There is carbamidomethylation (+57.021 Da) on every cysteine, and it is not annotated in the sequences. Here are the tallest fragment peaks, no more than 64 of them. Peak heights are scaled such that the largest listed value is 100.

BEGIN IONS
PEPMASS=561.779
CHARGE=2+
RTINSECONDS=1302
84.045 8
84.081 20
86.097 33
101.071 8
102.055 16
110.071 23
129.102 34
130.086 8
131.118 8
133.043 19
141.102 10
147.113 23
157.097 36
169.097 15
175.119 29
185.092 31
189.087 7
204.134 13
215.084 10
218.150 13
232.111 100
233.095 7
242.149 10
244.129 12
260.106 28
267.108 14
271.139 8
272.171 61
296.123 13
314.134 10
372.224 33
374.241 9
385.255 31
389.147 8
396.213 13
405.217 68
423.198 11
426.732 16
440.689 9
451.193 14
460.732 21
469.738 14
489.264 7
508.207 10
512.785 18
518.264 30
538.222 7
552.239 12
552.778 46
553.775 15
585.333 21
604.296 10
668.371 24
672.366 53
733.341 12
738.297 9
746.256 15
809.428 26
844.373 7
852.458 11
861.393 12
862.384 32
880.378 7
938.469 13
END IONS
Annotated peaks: 175.119 (y1), 385.255 (y3), 585.333 (y5), 672.366 (y6), 809.428 (y7), 405.217 (y7(2+)), 938.469 (y8), 469.738 (y8(2+)), 518.264 (y9(2+)), 185.092 (b2), 314.134 (b3), 451.193 (b4), 538.222 (b5), 396.213 (y7-18(2+)), 460.732 (y8-18(2+)), 296.123 (b3-18), 157.097 (a2), 423.198 (a4), 552.778 (precursor-18(2+)), 267.108 (internal EH), 84.045 (immonium E-18), 86.097 (immonium L/I), 102.055 (immonium E), 110.071 (immonium H)
Ranked matches: {"SPEHSAEPIR": 0.99}
Calculated monoisotopic mass: 1121.5465 Da | Share of listed intensity explained: 46% | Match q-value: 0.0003 | Protein match: Kinase D-interacting substrate of 220 kDa (KIDINS220, Q9ULH0) | Residues the ladder does not order: A6-E7, P8-I9

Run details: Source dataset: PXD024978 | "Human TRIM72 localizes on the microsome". The sample is from Homo sapiens. The sample: strain: HEK293T; material: TRIM72-bound microvesicle fraction (size exclusion chromatography); genotype: overexpression of 2xStrep-tagged human TRIM72; time: 48 h after transfection; extract: streptactin affinity purification and size exclusion fraction, FASP digest. The proteins underwent trypsin digestion. MS2 spectra: HCD, acquired on Q Exactive.